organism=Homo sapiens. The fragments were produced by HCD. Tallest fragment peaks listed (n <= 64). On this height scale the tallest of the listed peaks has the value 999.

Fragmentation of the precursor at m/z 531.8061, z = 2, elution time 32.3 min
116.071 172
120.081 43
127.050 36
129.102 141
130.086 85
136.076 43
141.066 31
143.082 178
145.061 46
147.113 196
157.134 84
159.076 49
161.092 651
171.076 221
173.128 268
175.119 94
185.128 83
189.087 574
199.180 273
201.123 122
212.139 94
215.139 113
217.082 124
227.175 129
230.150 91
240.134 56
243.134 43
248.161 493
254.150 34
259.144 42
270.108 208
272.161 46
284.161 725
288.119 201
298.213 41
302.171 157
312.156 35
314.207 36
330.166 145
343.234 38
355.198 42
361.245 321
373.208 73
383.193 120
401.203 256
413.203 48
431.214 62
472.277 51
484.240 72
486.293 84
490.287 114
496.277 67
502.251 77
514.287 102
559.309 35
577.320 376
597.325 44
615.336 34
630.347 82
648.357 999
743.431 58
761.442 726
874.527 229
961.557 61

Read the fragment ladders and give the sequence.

The neutral mass of the precursor (m/z 531.8061, 2+) is 1061.598 Da.

y ions, from the C-terminus, starting at water plus a proton (19.018):
y1 147.113: +128.095 = K
y2 248.161: +101.048 = T
y3 361.245: +113.084 = L/I
y4 490.287: +129.042 = E
y5 577.320: +87.033 = S
y6 648.357: +71.037 = A
y7 761.442: +113.085 = L/I
y8 874.527: +113.085 = L/I
y9 961.557: +87.030 = S
End of the y ladder to MH+: 101.05 = T

Series: b; read from: N-terminus; start: a proton (1.007):
b2 189.087: +188.080 = maybe G + M, or S + T; order not shown
b3 302.171: +113.084 = L/I
b5 486.293: +184.122 = maybe A + L/I; order not shown

Peptide: TSLLASELTK | calculated mass: 1061.597 Da. Caveat: nothing in these steps tells L from I.

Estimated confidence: 99%
What each peak is: y6 648.357; y7 761.442; b3-H2O 284.161; a2 161.092; b2 189.087; y2 248.161; y5 577.320; y3 361.245; internal LL-CO 199.180; internal SL-CO 173.128; internal LASE 401.203; y8 874.527; b2-H2O 171.076; internal ASE-H2O 270.108; internal ASE 288.119; y1 147.113; b3 302.171; internal SEL 330.166; y1-H2O 129.102; internal LL 227.175; internal SE 217.082; internal SL 201.123; y4 490.287; internal LT 215.139; y2-H2O 230.150; y1-NH3 130.086; b5 486.293; internal LA-CO 157.134; internal LA 185.128; y6-H2O 630.347; internal SELT 431.214; y9 961.557; y7-H2O 743.431; y4-H2O 472.277; internal AS 159.076; internal LAS 272.161; internal EL 243.134; internal LLA 298.213; y3-H2O 343.234; internal SLL 314.207; internal SEL-H2O 312.156; y5-H2O 559.309; internal LAS-H2O 254.150; internal AS-H2O 141.066